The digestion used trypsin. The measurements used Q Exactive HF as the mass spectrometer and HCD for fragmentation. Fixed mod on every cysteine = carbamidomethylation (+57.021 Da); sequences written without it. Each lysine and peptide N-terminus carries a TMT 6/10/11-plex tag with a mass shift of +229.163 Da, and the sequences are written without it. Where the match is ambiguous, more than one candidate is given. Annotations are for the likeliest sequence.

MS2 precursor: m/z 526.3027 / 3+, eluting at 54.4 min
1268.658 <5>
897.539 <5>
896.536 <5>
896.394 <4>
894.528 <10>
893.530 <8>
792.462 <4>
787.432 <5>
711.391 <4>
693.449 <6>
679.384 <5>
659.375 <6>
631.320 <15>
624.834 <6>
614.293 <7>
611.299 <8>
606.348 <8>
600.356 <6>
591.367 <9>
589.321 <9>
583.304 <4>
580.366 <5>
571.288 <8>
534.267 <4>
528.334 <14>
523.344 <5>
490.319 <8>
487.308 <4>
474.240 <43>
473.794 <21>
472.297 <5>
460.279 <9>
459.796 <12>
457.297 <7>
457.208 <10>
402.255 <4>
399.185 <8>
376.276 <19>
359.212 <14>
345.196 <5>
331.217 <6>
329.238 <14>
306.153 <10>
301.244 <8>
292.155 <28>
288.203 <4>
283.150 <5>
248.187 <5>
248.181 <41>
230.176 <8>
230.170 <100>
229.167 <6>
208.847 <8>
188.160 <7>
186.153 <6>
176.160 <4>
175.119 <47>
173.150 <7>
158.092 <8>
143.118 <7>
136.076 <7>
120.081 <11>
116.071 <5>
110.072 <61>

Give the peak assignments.
imm F = 120.081 | y1-NH3+ = 158.092 | y1+ = 175.119 | intact tag = 230.170 | a1+ = 301.244 | b1+ = 329.238 | internal PPFD = 457.208 | b2+ = 460.279 | b4++ = 473.794 | y4+ = 534.267 | b3+ = 589.321 | y5-NH3+ = 614.293 | y8++ = 624.834 | y5+ = 631.320

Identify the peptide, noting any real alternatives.
VMEKPPFDR, 0.99